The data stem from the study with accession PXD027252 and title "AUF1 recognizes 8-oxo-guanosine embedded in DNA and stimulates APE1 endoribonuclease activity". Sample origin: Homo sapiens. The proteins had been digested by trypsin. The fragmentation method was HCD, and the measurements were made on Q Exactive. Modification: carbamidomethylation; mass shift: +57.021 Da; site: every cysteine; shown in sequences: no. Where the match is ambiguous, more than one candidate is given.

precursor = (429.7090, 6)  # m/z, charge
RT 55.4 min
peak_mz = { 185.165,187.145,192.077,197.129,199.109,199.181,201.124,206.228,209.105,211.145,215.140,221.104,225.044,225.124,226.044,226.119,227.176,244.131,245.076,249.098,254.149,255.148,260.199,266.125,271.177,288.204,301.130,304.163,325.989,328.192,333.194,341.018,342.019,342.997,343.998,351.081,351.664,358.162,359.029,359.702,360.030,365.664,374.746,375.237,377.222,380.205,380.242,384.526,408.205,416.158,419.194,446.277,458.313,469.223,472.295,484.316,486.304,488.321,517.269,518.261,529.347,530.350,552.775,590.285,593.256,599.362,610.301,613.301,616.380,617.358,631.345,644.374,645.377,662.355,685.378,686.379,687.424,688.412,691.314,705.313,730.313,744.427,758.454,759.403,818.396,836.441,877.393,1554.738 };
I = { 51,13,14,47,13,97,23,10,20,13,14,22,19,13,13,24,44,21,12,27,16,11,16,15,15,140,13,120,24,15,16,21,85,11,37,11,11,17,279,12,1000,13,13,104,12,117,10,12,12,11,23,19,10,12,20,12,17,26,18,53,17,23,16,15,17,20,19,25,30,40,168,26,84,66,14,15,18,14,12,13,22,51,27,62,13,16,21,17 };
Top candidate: ADKDYHFKVDNDENEHQLSLR
Assignment confidence: 0.90
PTMs: none | Calculated mass: 2572.1942 Da | Precursor error: +6.2 ppm | Share of listed intensity explained: 12% | Bonds covered: 10 of 20 | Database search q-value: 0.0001 | Organism: Homo sapiens | Neutral mass: 2572.210 Da | Stretches of unproven order: A1-Y5, K8-V9, N11-E15, L20-R21
Marked peaks:
288.20 y2
375.24 y3
488.32 y4
616.38 y5
377.22 y6^2
593.26 b5
730.31 b6
365.66 b6^2
877.39 b7
552.78 b9^2
610.30 b10^2
271.18 y2-17
599.36 y5-17